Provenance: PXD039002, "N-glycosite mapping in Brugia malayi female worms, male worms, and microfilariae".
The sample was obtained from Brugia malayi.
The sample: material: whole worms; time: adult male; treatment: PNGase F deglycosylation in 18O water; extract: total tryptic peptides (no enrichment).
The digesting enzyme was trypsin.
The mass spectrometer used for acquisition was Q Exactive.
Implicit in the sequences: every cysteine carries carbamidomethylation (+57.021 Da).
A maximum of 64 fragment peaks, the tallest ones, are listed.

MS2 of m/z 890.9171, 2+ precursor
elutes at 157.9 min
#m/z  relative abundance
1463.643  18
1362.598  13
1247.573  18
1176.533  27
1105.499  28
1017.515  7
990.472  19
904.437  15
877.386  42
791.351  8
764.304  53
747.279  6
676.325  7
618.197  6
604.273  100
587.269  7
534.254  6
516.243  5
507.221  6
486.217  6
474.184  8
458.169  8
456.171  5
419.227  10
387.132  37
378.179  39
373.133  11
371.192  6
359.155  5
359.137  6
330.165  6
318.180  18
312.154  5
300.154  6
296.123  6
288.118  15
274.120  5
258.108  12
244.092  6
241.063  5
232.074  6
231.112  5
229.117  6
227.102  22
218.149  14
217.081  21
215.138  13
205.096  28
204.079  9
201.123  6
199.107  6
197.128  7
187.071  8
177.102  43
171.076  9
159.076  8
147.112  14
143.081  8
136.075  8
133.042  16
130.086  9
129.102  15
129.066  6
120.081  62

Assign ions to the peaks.
147.112  y1 +K
218.149  y2 +A
378.179  y3 +C
507.221  y4 +E
604.273  y5 +P
764.304  y6 +C
877.386  y7 +L
990.472  y8 +I
1105.499  y9 +D
1176.533  y10 +A
1247.573  y11 +A
1362.598  y12 +D
1463.643  y13 +T
205.096  b2 +GF
318.180  b3 +I
419.227  b4 +T
534.254  b5 +D
676.325  b7 +AA
791.351  b8 +D
904.437  b9 +I
1017.515  b10 +L
129.102  y1-H2O
130.086  y1-NH3
201.123  y2-NH3
747.279  y6-NH3
516.243  b5-H2O
177.102  a2
143.081  internal AA
159.076  internal DA-CO
187.071  internal DA
197.128  internal IT-H2O
199.107  internal PE-CO
204.079  internal CA-CO
215.138  internal IT
217.081  internal TD
227.102  internal PE
229.117  internal DI
232.074  internal CA
258.108  internal DAA
274.120  internal LC
288.118  internal TDA
300.154  internal ADI
312.154  internal ITD-H2O
330.165  internal ITD
359.155  internal TDAA
371.192  internal AADI
373.133  internal DAAD
387.132  internal CPE
458.169  internal PECA
120.081  imm. F
133.042  imm. C(cam)

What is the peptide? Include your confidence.
GFITDAADILCPECAK - confident

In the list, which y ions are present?
y1, y2, y3, y4, y5, y6, y7, y8, y9, y10, y11, y12 and y13.